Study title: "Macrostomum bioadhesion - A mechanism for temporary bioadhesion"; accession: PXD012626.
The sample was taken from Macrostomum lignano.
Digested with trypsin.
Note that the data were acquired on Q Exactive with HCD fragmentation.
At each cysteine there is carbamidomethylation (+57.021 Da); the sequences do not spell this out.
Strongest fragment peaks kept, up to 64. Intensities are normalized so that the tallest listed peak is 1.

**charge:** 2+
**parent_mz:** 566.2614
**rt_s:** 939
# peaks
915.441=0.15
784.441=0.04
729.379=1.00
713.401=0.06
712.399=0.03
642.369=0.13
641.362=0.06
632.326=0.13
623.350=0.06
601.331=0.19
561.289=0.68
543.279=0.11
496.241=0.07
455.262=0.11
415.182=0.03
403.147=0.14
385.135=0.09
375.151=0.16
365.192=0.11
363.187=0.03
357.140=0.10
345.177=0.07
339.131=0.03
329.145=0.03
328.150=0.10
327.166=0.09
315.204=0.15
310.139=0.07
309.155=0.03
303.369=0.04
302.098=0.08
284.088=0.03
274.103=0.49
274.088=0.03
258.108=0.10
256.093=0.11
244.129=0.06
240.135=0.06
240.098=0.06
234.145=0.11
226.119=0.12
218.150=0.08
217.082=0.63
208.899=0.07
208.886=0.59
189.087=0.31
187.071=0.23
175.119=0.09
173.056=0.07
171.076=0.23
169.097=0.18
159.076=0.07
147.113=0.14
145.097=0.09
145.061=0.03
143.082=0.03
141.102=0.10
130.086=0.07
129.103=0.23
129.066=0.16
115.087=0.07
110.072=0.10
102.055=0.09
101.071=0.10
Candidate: TDGEPAPTESK
Match confidence: very strong
PTMs: none | Molecular formula: C46H74N12O21 | Share of listed intensity explained: 65% | Cleavages seen: 8 of 10 | Precursor neutral mass: 1130.508 Da
Peaks accounted for: 102.055 = imm. E; 129.103 = y1-H2O; 130.086 = y1-NH3; 141.102 = int PA-CO; 145.061 = int DG-CO; 147.113 = y1; 159.076 = int GE-CO; 169.097 = int PA; 173.056 = int DG; 187.071 = int GE; 189.087 = a2; 217.082 = b2; 234.145 = y2; 256.093 = b3-H2O; 274.103 = b3; 284.088 = int DGE-H2O; 302.098 = int DGE; 310.139 = int PTE-H2O; 328.150 = int PTE; 345.177 = y3-H2O; 363.187 = y3; 365.192 = y7 2+; 375.151 = a4; 385.135 = b4-H2O; 403.147 = b4; 415.182 = int PTES; 496.241 = int PAPTE; 543.279 = y5-H2O; 561.289 = y5; 632.326 = y6; 729.379 = y7; 915.441 = y9